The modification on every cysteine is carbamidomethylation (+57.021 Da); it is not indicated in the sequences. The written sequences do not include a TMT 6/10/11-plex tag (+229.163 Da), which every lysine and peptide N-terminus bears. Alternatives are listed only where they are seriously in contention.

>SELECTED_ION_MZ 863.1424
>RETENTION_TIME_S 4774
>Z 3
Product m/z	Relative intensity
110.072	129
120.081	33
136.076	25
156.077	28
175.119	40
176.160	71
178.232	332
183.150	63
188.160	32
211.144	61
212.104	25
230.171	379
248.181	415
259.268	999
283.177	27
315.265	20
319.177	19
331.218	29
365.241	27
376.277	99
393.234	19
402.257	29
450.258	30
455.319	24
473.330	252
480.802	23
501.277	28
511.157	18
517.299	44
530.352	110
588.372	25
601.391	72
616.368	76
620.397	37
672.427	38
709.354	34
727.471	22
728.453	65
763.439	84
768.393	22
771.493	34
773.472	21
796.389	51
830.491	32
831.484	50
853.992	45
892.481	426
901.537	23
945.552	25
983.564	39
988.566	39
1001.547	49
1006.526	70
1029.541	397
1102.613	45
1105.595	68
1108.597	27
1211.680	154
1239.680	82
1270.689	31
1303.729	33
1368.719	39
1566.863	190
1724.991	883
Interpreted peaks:
110.07,imm(H)
120.08,imm(F)
230.17,intact tag
331.22,b1
376.28,y1
455.32,y2-18
473.33,y2
517.30,b2
530.35,y3
588.37,a3
601.39,y4
616.37,b3
672.43,y5
763.44,b4
773.47,y6
830.49,y7
892.48,b5
901.54,y8
988.57,y9
1001.55,a6
1029.54,b6
1102.61,y10
1211.68,a8
1239.68,b8
Peptide: TWVFEHPIFVNSAGTAAGPK [0.99]
Modified residues: only the fixed ones
Calculated monoisotopic mass: 2586.4000 Da
Precursor error: +2.1 ppm
Intensity explained: 39%
Backbone bonds with an ion: 17 of 19
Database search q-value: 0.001
Protein match: Stage V sporulation protein AD (spoVAD, P40869)
Protein's organism: Bacillus subtilis
Specificity: one end was not made by the enzyme

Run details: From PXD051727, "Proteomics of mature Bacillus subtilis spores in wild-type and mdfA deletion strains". Sample species: Bacillus subtilis PY79. The sample: strain: PY79; material: mature spores; extract: high pH reversed-phase peptide fraction; fraction: 8. Protease: trypsin. Data acquired on Orbitrap Fusion.